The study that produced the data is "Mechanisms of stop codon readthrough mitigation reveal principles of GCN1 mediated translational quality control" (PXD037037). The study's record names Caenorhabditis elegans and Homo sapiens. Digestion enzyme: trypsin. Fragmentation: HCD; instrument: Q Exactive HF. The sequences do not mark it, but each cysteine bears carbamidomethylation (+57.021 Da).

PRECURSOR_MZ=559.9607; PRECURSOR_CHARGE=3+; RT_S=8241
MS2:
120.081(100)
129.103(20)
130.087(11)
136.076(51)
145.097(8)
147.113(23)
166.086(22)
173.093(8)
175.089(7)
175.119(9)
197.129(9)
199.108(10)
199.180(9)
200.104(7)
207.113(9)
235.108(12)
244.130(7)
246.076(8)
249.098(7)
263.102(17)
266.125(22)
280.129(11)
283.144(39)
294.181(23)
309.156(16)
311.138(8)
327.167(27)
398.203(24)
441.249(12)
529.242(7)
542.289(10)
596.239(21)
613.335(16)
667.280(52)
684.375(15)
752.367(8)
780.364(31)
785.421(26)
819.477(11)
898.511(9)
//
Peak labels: 120.081 immonium F, 667.280 b_7, 780.364 b_8, 785.421 y_7, 294.181 y_2, 147.113 y_1, 266.125 b_2, 596.239 b_6, 129.103 y_1-H2O, 613.335 y_5, 684.375 y_6, 441.249 y_3, 130.087 y_1-NH3, 898.511 y_8, 173.093 internal TA, 145.097 internal TA-CO, 752.367 a_8, 249.098 b_2-NH3, 200.104 internal QA, 244.130 internal TAA
Ranking: {"HQAGSDALLTAATFFK": 0.99}
PTMs: none
Theoretical neutral mass: 1676.8522 Da
Precursor error: +4.8 ppm
Intensity explained: 57%
Bond coverage: 10 of 15
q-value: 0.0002
Source protein: CCR4-NOT transcription complex subunit 7 (ccf-1, Q17345)